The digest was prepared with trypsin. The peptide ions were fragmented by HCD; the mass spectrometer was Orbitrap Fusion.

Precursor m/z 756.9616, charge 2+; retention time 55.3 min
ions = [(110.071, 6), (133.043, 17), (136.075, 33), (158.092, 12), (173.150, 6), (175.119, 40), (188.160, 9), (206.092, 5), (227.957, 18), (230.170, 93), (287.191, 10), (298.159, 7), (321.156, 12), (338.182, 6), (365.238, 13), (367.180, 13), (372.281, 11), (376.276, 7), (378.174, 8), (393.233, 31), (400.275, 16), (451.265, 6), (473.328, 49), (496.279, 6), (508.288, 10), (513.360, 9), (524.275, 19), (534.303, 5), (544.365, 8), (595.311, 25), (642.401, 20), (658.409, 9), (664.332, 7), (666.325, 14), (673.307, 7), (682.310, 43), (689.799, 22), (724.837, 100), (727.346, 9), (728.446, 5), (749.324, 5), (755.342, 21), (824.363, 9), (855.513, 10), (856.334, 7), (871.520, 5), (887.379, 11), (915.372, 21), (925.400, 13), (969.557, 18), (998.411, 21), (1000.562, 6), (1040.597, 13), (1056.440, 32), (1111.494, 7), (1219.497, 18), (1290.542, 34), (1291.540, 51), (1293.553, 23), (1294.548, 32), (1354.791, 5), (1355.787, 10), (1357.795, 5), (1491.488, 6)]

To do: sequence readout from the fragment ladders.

Charge 2+ and m/z 756.9616 put the neutral mass of the precursor at 1511.909 Da.

Stepping through the y ions from the C-terminus, beginning from water plus a proton (19.018):
y1 376.276: +357.258 = K(+229.16)
y2 473.328: +97.052 = P
y3 544.365: +71.037 = A
y4 658.409: +114.044 = N
y6 871.520: +213.111 = a gap, perhaps G + R, or N + V
y7 1000.562: +129.042 = E
Beyond the last y ion, up to the whole peptide (MH+): 512.35 = an unread stretch

Reading the b ions from the N-terminus, with a proton (1.007) as the start:
b1 287.191: +286.184 = G with the terminal +229.16
b2 400.275: +113.084 = L/I
b3 513.360: +113.085 = L/I
b4 642.401: +129.041 = E
b6 855.513: +213.112 = a gap, perhaps G + R, or N + V
b7 969.557: +114.044 = N
b8 1040.597: +71.040 = A
Whole peptide (MH+, less water) minus the last b ion: 454.31 = a gap, perhaps K(+229.16) + P

These steps get as far as [TMT6plex]-GLLE[213.112]NAPK[TMT6plex], leaving the gaps open. L = Leu or Ile.

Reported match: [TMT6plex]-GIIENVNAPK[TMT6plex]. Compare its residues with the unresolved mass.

NV accounts for the 213.112 gap (calc. 213.111).
Its calculated mass is 1511.908 Da, and the precursor gives 1511.909.

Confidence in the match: 99%
Assignments: {"230.170": "intact tag", "287.191": "b(1)", "372.281": "a(2)", "376.276": "y(1)", "400.275": "b(2)", "473.328": "y(2)", "513.360": "b(3)", "544.365": "y(3)", "642.401": "b(4)", "658.409": "y(4)", "855.513": "b(6)", "871.520": "y(6)", "969.557": "b(7)", "1000.562": "y(7)", "1040.597": "b(8)"}